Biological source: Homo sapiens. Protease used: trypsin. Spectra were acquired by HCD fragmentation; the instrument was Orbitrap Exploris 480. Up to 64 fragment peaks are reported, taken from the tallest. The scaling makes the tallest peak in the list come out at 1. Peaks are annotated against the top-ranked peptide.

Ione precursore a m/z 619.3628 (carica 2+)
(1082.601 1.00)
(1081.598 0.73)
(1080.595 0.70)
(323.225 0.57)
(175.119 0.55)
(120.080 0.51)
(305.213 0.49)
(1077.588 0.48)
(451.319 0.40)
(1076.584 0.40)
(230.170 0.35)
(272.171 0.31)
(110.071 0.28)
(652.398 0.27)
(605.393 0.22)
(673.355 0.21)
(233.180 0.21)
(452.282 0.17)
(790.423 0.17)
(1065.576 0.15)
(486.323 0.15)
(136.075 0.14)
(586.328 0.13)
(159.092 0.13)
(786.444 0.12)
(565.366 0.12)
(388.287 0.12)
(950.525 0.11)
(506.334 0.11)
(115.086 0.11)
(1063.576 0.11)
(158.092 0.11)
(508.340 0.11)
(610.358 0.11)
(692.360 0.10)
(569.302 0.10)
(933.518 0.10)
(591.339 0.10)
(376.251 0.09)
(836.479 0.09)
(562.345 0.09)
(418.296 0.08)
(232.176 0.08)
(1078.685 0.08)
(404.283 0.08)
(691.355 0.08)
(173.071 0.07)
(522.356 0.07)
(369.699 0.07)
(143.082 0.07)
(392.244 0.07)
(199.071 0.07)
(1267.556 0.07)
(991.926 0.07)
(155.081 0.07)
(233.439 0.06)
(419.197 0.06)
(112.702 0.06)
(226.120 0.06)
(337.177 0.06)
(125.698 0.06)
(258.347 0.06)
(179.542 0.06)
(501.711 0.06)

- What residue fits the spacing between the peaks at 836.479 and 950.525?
  The peaks are 114.046 apart, matching asparagine (N) with residue mass 114.043.

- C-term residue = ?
  R, arginine.

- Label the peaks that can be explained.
  175.119	y1 +R
586.328	y5
673.355	y6 +S
786.444	y7 +L
452.282	b1 +[+304.2071]-F
565.366	b2 +L
652.398	b3 +S
836.479	b5 +PS
950.525	b6 +N
158.092	y1-NH3
569.302	y5-NH3
610.358	precursor-H2O++
120.080	imm. F
305.213	whole tag

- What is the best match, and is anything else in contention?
  [+304.2071]-FLSPSNLR [almost certain]

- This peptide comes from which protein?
  Metalloreductase STEAP4 (STEAP4, Q687X5), residues 406 to 413.